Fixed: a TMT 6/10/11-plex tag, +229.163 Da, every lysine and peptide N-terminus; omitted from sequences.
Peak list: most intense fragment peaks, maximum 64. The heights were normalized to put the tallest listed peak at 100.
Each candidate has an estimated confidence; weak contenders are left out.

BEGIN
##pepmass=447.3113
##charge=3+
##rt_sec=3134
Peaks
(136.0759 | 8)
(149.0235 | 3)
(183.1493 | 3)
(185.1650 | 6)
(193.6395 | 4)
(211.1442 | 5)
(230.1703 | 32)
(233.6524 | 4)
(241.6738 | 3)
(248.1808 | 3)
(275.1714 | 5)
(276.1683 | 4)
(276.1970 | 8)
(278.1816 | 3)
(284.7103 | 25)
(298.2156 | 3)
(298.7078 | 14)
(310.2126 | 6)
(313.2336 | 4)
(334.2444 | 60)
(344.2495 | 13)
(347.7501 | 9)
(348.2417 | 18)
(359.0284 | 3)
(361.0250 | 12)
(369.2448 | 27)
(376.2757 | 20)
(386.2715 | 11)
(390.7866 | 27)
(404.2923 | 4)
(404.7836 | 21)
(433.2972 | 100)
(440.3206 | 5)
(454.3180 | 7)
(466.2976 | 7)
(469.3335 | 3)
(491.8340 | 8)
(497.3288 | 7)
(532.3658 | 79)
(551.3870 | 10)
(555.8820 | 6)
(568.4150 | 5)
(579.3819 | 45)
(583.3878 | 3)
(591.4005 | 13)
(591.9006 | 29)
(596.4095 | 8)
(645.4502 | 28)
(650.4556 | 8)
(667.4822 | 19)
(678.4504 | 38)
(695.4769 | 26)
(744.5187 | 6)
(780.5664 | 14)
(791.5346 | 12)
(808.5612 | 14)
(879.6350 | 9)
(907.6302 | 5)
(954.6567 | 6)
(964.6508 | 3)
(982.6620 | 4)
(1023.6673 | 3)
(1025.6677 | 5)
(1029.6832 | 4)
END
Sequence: RPLVIVGK (prob. 99%)
Mass error: +0.3 ppm
Share of listed intensity explained: 63%
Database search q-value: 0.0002
Protein match: 2-hydroxyacyl-CoA lyase (Hacl, Q7K3B7)
Location: 205-212
Measured neutral mass: 1338.912 Da
Labelled peaks: 183.15 int(PL-CO), 193.64 b1^2+, 211.14 int(PL), 230.17 cleaved tag, 233.65 b2-NH3^2+, 298.71 b3^2+, 310.21 int(PLV), 348.24 b4^2+, 376.28 y1, 386.27 b1, 404.78 b5^2+, 433.30 y2, 454.32 b6^2+, 466.30 b2-NH3, 532.37 y3, 568.42 a3, 579.38 b3-NH3, 596.41 b3, 645.45 y4, 667.48 a4, 678.45 b4-NH3, 695.48 b4, 744.52 y5, 780.57 a5, 791.53 b5-NH3, 808.56 b5, 879.64 a6, 907.63 b6, 954.66 y7, 964.65 b7

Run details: The material is from Drosophila melanogaster. Digested with trypsin. Note that the data were acquired on Orbitrap Fusion with HCD fragmentation.